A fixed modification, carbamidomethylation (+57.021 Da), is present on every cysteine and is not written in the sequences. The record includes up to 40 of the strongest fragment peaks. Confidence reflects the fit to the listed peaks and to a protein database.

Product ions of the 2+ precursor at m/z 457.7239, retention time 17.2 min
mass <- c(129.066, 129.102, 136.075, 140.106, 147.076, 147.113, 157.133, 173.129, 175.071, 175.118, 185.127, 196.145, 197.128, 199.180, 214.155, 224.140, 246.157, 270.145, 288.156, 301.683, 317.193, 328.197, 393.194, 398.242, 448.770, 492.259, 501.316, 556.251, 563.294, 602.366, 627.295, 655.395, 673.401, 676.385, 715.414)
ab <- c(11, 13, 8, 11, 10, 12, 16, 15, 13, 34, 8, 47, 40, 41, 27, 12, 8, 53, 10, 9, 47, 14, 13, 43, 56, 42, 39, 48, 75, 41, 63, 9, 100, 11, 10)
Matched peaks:
y1 +R	175.118
y3 +AM[Oxidation]	393.194
y4 +Y	556.251
y5 +A	627.295
b2 +SS	175.071
b3 +I	288.156
y4-CH4SO	492.259
y5-CH4SO	563.294
b3-H2O	270.145
a2	147.076
immonium Y	136.075
Hits:
1) SSIAYAM[Oxidation]R: 0.99
Modifications: oxidation on M7; Chemical formula: C38H63N11O13S; Precursor error: +0.5 ppm; Explained intensity: 36%; Bond coverage: 5 of 7; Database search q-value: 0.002; Order taken from the database: A6-M7

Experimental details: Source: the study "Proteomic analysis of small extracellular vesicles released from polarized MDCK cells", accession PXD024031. Organism(s): Canis lupus familiaris. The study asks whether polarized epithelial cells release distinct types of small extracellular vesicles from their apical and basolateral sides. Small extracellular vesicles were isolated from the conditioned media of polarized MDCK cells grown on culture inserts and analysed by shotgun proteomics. Sample conditions: strain: MDCK; material: small extracellular vesicles (100,000 g pellet) from conditioned medium; medium: culture medium without fetal bovine serum. Protease for the digest: trypsin. MS instrument: Q Exactive.